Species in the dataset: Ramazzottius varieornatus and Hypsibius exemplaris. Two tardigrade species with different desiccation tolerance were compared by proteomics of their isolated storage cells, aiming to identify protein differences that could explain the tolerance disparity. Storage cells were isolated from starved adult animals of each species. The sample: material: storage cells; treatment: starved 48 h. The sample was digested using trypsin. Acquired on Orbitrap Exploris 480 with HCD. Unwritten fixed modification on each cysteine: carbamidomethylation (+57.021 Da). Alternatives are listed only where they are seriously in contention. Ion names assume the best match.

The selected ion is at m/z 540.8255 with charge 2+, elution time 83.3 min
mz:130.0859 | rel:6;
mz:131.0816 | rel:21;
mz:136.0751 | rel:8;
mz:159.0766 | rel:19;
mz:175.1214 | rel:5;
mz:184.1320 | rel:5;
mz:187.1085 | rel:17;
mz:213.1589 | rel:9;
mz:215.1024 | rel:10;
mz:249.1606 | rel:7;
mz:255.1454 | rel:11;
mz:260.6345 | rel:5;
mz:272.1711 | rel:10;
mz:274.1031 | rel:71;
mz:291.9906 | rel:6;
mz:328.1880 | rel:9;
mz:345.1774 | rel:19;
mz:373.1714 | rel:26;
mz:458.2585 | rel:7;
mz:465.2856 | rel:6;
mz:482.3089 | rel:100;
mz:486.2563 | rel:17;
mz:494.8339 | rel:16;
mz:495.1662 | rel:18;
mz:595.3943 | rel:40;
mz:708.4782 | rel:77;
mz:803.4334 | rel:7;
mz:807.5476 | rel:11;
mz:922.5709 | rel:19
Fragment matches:
175.1214 y1+ +R
272.1711 y2+ +P
482.3089 y4+ +PL
595.3943 y5+ +I
708.4782 y6+ +L
807.5476 y7+ +V
922.5709 y8+ +D
159.0766 b2+ +SA
274.1031 b3+ +D
373.1714 b4+ +V
486.2563 b5+ +L
255.1454 y2-NH3+
465.2856 y4-NH3+
131.0816 a2+
345.1774 a4+
458.2585 a5+
187.1085 int. DV-CO
213.1589 int. VL
215.1024 int. DV
328.1880 int. DVL
Putative peptide: SADVLIPLPR (very high)
Mods: none; Molecular formula: C49H85N13O14; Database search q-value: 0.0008; Taxon: Ramazzottius varieornatus; Observed mass: 1079.636 Da; Stretches of unproven order: S1-A2, P7-L8